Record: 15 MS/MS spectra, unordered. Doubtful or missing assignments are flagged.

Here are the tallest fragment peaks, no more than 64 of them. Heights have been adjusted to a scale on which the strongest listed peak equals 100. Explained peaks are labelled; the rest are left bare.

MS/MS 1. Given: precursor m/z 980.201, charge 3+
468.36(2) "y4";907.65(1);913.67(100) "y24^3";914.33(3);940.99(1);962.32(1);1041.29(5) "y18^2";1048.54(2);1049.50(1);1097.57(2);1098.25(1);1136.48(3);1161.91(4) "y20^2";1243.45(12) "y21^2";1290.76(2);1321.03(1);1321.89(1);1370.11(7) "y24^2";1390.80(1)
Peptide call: SLPGVYQISLNLLESELK(+8.01)EAYDLGIR(+10.01) (confidence 90%)
PTMs: a heavy SILAC label on K18 and a heavy SILAC label on R26 | Order taken from the database: S1-L2, P3-V5, Q7-I8, S9-D22, L23-R26

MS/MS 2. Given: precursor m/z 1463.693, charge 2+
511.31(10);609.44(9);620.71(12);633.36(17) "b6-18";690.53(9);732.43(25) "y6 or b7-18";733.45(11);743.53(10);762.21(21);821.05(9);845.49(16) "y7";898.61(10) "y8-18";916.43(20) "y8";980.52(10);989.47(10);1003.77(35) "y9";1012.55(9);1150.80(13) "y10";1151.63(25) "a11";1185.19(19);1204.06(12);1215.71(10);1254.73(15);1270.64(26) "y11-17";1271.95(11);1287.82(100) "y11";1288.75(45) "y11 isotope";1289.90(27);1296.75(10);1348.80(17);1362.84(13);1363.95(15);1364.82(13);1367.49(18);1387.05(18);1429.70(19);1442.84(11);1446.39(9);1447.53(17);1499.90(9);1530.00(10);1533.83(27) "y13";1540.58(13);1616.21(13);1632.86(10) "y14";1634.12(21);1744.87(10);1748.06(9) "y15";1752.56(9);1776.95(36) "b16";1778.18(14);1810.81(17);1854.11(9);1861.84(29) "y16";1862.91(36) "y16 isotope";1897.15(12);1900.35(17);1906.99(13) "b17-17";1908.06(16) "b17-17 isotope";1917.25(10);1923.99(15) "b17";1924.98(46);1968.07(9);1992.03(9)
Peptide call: GFGFIEVEGENDVFVHFSAINQDGYK(+8.01) (confidence 90%)
PTMs: a heavy SILAC label on K26 | Order taken from the database: G1-E10, F14-V15, I20-K26

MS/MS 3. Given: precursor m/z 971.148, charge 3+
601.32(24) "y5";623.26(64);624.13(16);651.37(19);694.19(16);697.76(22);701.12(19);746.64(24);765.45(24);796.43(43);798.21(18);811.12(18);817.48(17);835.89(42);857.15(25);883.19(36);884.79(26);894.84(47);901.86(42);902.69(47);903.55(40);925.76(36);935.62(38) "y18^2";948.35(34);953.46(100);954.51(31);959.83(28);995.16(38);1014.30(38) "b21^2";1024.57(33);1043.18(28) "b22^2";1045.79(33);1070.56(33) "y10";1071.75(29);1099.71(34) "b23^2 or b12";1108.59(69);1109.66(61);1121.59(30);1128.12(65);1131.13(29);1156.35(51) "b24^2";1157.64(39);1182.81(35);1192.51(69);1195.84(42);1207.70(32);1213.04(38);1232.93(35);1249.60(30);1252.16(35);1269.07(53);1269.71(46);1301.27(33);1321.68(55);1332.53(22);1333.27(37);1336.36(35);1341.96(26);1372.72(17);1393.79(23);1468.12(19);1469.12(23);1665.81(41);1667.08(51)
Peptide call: GVSVEAELGTVGGQEDDVVADGIIYADPK(+8.01) (confidence 50%)

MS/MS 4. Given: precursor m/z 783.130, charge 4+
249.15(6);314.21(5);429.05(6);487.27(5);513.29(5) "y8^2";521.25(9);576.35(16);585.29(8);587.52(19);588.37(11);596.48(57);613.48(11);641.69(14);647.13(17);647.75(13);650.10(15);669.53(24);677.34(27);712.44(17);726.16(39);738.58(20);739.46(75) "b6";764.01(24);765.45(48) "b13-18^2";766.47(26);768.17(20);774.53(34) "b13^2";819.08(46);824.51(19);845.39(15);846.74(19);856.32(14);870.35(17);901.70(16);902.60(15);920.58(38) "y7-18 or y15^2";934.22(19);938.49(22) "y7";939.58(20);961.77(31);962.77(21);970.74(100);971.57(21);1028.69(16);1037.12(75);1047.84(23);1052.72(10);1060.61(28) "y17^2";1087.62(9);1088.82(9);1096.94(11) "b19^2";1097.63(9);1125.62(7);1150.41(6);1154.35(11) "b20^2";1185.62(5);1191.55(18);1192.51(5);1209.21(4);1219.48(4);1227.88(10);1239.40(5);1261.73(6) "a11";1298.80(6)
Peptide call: FDYAQNEAAR(+10.01)LEEIMSILSDNMQR(+10.01)EK(+8.01) (confidence 60%)

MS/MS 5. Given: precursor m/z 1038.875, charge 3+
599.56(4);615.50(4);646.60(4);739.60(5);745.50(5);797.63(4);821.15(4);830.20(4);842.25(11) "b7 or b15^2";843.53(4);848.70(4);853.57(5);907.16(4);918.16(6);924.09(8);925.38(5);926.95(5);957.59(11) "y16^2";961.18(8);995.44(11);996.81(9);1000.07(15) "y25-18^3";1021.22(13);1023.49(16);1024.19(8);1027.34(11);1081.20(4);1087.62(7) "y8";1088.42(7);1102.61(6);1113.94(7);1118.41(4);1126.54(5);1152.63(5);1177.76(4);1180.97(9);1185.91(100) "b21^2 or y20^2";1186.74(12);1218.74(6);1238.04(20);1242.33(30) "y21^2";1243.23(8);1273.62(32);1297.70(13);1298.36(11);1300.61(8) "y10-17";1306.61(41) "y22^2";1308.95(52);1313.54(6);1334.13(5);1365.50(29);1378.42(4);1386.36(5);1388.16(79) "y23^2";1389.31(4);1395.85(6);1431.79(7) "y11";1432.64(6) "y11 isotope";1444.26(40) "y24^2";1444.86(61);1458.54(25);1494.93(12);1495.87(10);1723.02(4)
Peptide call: VQIYQLPIVFGDSSK(+8.01)NETQITQWFEK(+8.01) (confidence 85%)
PTMs: a heavy SILAC label on K15 and a heavy SILAC label on K26 | Order taken from the database: V1-Q2, L6-F10, G11-K15, N16-T18, Q19-K26

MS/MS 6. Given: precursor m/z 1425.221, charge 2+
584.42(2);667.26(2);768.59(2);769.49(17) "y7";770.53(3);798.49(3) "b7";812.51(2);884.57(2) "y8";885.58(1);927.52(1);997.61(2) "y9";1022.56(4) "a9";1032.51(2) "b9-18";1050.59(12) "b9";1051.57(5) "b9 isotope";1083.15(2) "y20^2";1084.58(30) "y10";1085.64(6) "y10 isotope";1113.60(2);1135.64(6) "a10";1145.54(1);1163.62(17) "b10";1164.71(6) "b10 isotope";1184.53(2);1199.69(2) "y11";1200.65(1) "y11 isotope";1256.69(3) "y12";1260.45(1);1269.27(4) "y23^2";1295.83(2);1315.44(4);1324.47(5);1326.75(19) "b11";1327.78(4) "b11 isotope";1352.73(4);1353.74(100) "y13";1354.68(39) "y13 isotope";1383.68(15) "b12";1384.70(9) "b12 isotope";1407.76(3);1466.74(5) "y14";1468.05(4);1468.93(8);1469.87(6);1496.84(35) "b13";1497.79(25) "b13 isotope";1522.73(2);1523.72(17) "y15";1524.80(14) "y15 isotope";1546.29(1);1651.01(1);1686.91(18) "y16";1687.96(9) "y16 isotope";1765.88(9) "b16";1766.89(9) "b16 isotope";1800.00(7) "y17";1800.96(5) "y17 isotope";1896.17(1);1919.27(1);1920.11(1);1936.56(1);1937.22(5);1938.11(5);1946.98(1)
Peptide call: ALQAWDIDHLYGIPGDSIDAVVDSLR(+10.01) (confidence 99%)
PTMs: a heavy SILAC label on R26 | Order taken from the database: A1-Q3, A4-D6, D8-H9, A20-R26

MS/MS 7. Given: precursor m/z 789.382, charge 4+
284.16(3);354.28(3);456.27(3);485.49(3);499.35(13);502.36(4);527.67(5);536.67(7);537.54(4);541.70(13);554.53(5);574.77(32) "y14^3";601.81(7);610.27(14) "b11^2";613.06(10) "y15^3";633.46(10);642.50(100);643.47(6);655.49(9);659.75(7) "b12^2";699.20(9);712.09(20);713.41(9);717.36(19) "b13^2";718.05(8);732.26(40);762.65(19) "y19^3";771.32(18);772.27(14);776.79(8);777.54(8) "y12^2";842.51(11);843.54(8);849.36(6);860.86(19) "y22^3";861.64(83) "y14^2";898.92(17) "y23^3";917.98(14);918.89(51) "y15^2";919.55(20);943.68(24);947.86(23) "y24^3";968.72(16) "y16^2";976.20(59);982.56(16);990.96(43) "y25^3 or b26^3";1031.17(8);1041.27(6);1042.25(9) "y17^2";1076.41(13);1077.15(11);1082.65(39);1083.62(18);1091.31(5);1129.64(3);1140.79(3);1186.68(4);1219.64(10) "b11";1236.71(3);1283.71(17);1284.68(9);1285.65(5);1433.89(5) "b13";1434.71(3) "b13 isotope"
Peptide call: ALEFNGTHMAFVDPAADPEYIFYAYK(+8.01)R(+10.01) (confidence 99%)
PTMs: a heavy SILAC label on K26 and a heavy SILAC label on R27 | Order taken from the database: A1-E3, G6-H8, M9-A10, P14-A15, A16-R27

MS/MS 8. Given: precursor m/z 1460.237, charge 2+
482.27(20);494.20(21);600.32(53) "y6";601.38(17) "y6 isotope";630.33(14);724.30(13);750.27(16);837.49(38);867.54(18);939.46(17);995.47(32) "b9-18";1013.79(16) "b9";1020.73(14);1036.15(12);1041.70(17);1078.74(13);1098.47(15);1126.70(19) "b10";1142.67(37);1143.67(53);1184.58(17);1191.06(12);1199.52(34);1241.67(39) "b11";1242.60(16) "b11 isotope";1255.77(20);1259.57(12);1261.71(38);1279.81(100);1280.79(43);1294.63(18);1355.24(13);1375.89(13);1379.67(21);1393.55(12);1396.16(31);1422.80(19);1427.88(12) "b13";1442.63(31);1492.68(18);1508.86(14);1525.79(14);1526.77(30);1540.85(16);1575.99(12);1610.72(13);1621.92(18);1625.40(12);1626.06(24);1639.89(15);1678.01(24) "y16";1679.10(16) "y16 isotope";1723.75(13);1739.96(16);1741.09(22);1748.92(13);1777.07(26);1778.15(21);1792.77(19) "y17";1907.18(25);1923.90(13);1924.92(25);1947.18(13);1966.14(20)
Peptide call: AEEEKLEAIIDGEFQFDAAIVPGVAEK via the M+1 peak (confidence 45%)

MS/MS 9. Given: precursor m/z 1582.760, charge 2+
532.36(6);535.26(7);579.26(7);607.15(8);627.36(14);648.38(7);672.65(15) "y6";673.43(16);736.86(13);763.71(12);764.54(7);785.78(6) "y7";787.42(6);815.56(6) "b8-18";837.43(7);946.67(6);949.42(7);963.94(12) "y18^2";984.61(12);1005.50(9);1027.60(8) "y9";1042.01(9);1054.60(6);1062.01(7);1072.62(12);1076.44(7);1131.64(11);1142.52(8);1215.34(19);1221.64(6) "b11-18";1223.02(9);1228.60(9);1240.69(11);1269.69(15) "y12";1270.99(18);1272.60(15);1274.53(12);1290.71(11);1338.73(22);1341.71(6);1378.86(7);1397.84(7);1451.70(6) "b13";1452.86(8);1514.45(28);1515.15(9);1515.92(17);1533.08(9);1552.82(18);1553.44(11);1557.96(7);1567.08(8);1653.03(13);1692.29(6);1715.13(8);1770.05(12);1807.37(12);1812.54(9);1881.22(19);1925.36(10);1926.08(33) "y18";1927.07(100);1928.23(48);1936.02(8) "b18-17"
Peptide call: SPLEGYSVC(+57.02)VFPDSLDEGANIEIGYLPGR(+10.01) (confidence 60%)

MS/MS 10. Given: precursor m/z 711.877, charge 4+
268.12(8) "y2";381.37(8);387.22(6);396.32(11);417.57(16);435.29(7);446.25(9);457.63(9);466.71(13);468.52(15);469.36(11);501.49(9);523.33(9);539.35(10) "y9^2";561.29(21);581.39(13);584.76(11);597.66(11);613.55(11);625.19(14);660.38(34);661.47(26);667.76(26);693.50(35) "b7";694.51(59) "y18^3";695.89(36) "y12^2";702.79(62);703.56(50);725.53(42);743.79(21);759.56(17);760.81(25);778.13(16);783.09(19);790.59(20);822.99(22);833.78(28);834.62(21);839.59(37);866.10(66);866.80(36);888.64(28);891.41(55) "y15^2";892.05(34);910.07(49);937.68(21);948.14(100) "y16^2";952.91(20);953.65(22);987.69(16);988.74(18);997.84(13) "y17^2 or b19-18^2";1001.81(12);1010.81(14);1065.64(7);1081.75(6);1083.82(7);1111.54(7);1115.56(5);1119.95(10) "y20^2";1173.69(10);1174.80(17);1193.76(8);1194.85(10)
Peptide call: IAHNVASASVLDYLELADEHSIVELK(+8.01) (confidence 90%)
PTMs: a heavy SILAC label on K26 | Order taken from the database: I1-A6, S9-V10, D12-L14, E15-A17, D18-E24, L25-K26

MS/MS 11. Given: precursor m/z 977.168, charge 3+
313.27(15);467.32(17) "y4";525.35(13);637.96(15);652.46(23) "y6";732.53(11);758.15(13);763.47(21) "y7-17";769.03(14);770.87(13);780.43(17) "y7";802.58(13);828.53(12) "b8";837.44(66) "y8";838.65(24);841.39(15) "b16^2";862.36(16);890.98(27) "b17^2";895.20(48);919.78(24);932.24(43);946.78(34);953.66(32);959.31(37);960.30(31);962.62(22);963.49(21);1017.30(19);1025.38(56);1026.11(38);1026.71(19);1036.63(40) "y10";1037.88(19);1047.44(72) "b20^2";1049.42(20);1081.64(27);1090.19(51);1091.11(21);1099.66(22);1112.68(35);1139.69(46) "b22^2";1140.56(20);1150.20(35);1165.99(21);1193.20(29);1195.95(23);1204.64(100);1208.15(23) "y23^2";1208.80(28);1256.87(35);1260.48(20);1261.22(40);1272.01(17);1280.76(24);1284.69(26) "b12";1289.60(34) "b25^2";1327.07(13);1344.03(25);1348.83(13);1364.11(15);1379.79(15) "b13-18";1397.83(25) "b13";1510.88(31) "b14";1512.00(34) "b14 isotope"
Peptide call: ETGLNPSEIDEVIIGNVLQAGQGQNPAR(+10.01) (confidence 90%)
PTMs: a heavy SILAC label on R28 | Order taken from the database: E1-N5, P6-E8, I9-V12, G15-N16, Q19-A20, G23-Q24, P26-R28

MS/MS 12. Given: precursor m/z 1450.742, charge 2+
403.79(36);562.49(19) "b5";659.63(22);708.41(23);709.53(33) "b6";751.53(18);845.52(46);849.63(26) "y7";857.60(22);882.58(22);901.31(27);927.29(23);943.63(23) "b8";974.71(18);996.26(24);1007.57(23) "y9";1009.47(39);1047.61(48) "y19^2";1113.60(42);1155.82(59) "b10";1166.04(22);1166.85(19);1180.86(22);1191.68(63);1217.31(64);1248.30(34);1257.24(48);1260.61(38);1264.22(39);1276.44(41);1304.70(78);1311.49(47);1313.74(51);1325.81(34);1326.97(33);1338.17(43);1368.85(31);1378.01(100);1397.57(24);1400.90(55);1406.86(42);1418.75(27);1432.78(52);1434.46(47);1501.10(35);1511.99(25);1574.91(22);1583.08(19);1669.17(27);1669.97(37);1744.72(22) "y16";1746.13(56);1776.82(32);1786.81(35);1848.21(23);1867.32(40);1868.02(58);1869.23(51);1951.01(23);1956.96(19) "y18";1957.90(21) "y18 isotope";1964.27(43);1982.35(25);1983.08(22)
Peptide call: HVLVIFPHPDDETFSSAGTLANYIQK via the M+1 peak (confidence 75%)

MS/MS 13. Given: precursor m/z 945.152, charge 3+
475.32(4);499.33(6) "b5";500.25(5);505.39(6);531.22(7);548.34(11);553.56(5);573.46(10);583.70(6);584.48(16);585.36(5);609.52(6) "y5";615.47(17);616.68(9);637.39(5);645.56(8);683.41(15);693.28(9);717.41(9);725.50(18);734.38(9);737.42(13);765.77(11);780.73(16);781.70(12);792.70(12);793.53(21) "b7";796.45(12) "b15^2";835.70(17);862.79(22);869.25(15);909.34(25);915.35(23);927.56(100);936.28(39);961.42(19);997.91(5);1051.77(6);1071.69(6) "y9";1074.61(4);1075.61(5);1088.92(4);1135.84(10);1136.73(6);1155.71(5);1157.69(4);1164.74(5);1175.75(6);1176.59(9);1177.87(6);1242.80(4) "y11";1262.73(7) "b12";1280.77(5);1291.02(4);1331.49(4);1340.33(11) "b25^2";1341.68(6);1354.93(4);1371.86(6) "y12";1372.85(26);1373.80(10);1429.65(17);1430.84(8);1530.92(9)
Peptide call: LSQAVMYGAEIVSIEGNFDEALEIVK(+8.01) (confidence 85%)
PTMs: a heavy SILAC label on K26 | Order taken from the database: L1-V5, M6-Y7, G8-V12, S13-I14, G16-N17, F18-A21, L22-V25

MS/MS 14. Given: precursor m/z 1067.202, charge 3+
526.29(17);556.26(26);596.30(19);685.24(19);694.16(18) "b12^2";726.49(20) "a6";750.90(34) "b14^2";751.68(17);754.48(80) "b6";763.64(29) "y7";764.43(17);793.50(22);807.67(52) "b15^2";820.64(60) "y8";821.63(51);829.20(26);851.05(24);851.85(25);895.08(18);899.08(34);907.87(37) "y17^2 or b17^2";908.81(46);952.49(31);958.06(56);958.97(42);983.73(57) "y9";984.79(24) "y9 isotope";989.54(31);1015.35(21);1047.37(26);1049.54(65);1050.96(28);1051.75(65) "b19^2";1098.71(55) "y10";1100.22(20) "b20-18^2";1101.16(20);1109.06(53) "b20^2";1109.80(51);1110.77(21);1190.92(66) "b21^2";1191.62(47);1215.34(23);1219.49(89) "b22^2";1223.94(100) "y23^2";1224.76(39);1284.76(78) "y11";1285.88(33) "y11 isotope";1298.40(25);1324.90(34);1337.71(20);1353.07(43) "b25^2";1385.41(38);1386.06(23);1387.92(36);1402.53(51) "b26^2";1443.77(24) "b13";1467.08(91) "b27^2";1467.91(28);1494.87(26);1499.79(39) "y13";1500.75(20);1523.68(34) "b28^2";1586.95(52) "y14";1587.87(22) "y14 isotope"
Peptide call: HR(+10.01)GFVFPGSDIYGGLSNTWDYGPLGVELK(+8.01) (confidence 99%)
PTMs: a heavy SILAC label on R2 and a heavy SILAC label on K29 | Order taken from the database: H1-F6, P7-Y12, N17-T18, P23-G25

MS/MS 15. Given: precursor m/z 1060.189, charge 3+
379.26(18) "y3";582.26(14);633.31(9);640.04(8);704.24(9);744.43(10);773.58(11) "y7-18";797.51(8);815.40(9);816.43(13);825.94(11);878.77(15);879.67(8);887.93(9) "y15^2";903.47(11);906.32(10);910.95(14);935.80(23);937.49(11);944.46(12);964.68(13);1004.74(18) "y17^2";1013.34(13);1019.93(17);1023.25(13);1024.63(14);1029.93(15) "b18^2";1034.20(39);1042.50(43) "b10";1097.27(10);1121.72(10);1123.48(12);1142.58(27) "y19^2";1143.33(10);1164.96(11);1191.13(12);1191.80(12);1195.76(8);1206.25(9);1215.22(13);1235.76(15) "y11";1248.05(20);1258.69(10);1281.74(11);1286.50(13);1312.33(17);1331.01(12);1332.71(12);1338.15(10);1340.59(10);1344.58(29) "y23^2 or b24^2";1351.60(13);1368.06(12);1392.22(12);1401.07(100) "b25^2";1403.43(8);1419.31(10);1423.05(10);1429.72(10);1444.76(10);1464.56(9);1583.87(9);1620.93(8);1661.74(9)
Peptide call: TTMASFQGAFEK(+8.01)PQFTYDDVDVSLIPPR(+10.01) (confidence 85%)
PTMs: a heavy SILAC label on K12 and a heavy SILAC label on R28 | Order taken from the database: T1-A9, K12-P13, Q14-Y17, D19-I25, P26-R28

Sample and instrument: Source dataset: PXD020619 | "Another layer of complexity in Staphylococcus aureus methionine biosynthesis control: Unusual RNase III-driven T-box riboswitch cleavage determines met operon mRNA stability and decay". Sampled organism(s): Staphylococcus aureus subsp. aureus str. Newman. Proteins were subjected to digestion with trypsin. Expect fragment mass errors of up to 0.5 m/z.